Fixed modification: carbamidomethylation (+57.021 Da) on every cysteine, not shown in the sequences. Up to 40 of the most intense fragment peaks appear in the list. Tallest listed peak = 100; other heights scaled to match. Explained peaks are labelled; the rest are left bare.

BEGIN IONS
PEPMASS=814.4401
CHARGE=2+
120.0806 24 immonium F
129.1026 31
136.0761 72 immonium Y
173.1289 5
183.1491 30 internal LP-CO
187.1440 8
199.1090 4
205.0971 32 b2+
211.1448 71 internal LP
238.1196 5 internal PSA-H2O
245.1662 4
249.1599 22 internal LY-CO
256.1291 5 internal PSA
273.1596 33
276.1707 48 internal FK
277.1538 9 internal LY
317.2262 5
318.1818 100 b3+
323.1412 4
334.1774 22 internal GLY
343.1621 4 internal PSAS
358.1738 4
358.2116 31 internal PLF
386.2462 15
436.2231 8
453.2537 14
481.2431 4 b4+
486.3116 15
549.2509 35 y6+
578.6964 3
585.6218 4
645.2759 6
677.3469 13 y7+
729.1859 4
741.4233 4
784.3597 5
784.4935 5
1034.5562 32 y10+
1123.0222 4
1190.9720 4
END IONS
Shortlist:
1. FGLYLPLFKPSASTS (strong, 85%)
Chemical formula: C79H118N16O21; Monoisotopic mass: 1626.8657 Da; Mass error: -0.1 ppm; Matched intensity: 75%; Specificity: one end was not made by the enzyme; Order taken from the database: F1-G2, P6-F8, P10-S15

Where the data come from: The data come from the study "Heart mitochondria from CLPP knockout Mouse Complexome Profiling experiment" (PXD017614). The sample material stems from Mus musculus. Experimental condition: material: heart mitochondria; extract: digitonin, BN-PAGE gel slices. Proteins were proteolysed with trypsin. Measured on Q Exactive. Fragment peaks have been charge-reduced to 1+ wherever their charge could be determined.